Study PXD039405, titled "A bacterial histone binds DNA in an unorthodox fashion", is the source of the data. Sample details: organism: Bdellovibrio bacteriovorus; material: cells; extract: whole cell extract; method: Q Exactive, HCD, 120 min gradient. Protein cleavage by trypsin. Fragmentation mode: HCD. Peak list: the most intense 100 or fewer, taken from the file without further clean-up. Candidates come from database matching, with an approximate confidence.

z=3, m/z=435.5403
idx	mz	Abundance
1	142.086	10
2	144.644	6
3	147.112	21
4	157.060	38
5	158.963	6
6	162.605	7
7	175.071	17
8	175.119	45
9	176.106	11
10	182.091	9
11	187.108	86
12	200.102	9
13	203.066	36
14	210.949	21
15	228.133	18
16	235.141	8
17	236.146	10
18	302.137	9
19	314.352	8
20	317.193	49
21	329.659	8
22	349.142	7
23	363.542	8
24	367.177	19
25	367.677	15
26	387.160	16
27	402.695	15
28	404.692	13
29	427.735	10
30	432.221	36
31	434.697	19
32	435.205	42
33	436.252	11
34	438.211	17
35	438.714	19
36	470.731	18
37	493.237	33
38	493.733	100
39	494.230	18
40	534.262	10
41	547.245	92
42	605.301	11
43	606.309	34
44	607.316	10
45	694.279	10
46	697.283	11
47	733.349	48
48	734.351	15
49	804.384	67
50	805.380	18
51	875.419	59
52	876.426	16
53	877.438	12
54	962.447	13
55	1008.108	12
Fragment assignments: 175.071: a2+, 175.119: y1+, 200.102: internal QA, 203.066: b2+, 228.133: internal VQ, 302.137: b3+, 317.193: y3+, 367.177: y6++, 367.677: y6++ M+1, 402.695: y7++, 432.221: y4+, 438.211: y8++, 438.714: y8++ M+1, 493.237: y9-H2O++, 493.733: y9-NH3++, 494.230: y9-NH3++ M+1, 547.245: y5+, 733.349: y6+, 734.351: y6+ M+1, 804.384: y7+, 875.419: y8+, 876.426: y8+ M+1
Candidate sequences: {"SDVQAAK(cm)DDAAR": "likely, 75%"}
Neutral mass: 1303.599 Da